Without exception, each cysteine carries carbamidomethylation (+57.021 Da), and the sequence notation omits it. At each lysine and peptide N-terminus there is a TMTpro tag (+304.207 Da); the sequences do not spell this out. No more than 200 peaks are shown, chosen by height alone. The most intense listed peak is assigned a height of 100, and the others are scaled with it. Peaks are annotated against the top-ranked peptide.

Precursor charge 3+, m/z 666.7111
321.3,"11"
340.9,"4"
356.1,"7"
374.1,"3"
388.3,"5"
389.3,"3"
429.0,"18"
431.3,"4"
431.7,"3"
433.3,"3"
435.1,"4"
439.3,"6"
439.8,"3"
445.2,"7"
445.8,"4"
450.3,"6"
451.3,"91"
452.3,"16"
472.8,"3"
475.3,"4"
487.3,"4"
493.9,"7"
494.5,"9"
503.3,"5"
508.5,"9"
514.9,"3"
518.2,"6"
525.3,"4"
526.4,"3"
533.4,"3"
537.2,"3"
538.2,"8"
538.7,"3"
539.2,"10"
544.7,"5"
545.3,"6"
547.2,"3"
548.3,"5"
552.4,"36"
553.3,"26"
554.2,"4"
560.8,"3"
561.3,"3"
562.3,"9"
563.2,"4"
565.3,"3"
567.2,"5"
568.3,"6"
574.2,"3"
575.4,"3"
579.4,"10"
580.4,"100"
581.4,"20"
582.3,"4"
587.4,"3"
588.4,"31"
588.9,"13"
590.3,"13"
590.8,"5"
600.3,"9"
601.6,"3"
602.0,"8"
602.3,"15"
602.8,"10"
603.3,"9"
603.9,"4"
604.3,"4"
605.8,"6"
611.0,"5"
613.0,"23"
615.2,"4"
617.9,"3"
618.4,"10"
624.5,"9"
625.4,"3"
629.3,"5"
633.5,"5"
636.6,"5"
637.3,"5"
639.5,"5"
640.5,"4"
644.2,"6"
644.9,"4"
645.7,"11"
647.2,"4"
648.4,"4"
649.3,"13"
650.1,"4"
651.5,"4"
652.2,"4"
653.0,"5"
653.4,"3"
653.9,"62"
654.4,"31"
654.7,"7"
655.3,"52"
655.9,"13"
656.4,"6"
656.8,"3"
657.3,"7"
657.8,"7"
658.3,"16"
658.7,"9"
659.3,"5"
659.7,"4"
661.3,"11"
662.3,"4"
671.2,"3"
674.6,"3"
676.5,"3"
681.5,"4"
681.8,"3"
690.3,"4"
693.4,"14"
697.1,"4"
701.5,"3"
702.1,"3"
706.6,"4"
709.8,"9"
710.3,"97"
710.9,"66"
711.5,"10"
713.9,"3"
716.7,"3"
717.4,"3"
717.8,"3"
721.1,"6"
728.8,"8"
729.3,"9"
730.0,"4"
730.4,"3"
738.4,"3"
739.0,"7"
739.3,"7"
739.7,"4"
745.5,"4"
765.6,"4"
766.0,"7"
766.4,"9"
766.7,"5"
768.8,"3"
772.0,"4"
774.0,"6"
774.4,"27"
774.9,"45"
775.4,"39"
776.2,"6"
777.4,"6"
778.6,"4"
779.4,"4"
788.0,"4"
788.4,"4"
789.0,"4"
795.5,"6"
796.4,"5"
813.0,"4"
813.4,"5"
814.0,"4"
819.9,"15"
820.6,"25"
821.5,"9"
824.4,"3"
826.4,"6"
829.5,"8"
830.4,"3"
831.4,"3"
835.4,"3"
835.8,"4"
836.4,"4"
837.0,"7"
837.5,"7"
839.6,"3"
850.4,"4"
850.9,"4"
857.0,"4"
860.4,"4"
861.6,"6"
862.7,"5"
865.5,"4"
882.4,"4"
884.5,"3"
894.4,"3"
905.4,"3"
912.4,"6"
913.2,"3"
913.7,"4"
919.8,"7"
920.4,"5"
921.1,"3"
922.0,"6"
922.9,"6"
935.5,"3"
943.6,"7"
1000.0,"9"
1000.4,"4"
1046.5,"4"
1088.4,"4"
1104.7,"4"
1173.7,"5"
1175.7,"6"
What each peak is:
451.3  y1
579.4  y2
709.8  y9++
580.4  b3
935.5  b6
653.9  b9++
774.9  b11++
552.4  a3
562.3  b3-H2O or y2-NH3
452.3  y1 iso1
581.4  b3 iso1
Peptide matches:
1) AGM[+15.9949]QLNLEELQK [40%]
2) another sequence or form [60%]
Observed mass: 1997.111 Da

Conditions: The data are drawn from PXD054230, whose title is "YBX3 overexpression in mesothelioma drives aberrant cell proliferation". The analysed material came from Homo sapiens. OOPS (AGPC phase partition) interfaces and inputs solubilised in RapiGest, reduced, alkylated, trypsin digested, TMTpro labelled, high-pH reverse-phase fractionated; nano-LC C18 on Orbitrap Eclipse, DDA with TMT MS2/MS3. Sample conditions: material: cultured cells; mixed conditions: mesothelioma patient-derived cell lines 7T, 8T, 13T and healthy primary control cells. The digesting enzyme was trypsin. MS2 fragmentation method: CID. Fragment masses are of low resolution, good to about 0.5 m/z.